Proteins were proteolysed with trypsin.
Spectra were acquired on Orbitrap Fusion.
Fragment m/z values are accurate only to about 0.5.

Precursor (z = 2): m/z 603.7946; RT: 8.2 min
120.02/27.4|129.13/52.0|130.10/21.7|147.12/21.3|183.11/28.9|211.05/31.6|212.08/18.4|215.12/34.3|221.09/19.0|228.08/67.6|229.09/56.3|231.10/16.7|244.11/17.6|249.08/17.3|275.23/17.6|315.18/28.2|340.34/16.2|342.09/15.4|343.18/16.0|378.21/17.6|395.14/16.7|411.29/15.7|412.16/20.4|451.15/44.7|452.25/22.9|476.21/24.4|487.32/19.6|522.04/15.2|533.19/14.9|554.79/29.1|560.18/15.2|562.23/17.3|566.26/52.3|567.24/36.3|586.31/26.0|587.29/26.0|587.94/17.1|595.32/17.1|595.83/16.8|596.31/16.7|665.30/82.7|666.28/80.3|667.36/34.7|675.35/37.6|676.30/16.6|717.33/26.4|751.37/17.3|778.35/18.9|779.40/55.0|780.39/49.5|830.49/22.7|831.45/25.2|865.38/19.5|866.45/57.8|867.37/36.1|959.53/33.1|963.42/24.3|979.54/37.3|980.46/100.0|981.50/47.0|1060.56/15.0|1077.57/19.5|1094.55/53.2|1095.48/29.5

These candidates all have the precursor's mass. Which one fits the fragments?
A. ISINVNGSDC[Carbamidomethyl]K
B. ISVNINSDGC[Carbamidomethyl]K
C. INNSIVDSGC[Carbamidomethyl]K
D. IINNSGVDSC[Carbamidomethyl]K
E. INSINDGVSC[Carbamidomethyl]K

The answer is C. b and y ion matches: 5 for A, 4 for B, 10 for C, 5 for D and 8 for E.

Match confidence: 0.99
Ion assignments: 665.30 is y6, 228.08 is b2, 566.26 is y5, 129.13 is y1-H2O, 451.15 is y4, 979.54 is y9, 211.05 is b2-NH3, 147.12 is y1, 412.16 is b4-NH3, 865.38 is y8, 778.35 is y7, 411.29 is b4-H2O, 342.09 is b3, 1060.56 is b10